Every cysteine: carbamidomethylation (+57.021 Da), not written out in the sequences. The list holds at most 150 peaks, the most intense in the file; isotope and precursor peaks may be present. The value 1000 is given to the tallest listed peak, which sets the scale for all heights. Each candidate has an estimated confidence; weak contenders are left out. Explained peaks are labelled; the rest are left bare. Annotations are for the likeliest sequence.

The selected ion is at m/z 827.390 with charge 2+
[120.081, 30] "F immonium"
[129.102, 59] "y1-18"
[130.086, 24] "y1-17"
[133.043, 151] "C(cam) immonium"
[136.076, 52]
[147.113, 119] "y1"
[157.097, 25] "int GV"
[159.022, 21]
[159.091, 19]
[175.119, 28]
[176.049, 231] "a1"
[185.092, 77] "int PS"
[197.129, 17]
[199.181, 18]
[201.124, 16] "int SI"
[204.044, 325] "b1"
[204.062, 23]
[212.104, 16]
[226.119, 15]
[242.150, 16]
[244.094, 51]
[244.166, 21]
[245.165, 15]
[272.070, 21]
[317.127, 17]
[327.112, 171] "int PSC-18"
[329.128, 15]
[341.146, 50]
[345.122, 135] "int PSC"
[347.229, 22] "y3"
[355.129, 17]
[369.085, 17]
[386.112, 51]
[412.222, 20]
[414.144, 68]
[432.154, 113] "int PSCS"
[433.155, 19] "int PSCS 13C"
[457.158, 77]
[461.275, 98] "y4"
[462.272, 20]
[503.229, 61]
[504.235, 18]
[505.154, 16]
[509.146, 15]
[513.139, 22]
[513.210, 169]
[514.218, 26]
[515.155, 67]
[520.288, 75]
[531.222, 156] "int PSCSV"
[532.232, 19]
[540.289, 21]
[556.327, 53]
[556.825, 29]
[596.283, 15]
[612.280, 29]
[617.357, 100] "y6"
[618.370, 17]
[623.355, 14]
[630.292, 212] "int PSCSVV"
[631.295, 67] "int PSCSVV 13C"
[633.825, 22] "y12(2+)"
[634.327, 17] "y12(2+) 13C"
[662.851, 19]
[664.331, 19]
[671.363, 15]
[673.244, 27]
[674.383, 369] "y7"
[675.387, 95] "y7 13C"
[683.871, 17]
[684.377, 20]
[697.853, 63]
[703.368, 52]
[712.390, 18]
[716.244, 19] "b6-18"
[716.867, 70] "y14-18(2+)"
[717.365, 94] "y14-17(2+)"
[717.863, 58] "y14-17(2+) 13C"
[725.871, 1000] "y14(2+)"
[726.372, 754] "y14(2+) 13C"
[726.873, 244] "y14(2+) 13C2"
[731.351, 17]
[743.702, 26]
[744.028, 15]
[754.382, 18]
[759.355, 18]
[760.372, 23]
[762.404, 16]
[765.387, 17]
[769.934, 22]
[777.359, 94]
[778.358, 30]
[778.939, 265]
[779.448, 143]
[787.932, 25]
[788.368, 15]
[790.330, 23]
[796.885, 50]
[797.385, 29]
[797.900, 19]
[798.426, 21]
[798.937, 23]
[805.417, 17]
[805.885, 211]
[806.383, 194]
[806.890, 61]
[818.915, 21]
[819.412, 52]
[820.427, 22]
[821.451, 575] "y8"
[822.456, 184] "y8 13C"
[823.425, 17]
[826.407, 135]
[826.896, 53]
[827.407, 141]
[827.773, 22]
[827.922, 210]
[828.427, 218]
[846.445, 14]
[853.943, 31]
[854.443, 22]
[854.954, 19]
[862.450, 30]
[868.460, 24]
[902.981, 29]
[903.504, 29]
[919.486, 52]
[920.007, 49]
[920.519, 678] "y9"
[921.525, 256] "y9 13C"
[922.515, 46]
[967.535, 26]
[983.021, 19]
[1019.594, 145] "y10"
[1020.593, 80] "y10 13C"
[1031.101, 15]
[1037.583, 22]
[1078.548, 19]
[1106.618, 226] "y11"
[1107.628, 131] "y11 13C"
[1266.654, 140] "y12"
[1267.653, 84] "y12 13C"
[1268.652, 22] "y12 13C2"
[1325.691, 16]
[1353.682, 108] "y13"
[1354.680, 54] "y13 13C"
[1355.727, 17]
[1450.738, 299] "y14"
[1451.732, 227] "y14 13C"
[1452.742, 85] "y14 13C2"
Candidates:
- [+43.0058]-CPSCSVVFGGVNSIK: 0.99
Molecular formula: C69H112N20O23S2; Matched intensity: 65%; Bond coverage: 12 of 14; Organism: Homo sapiens; Neutral mass: 1652.765 Da; Residues the ladder does not order: G10-V11, S13-I14

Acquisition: In terms of species, the sample is from Homo sapiens. Peptides were generated by digestion with trypsin. The technique used to fragment the peptides was HCD.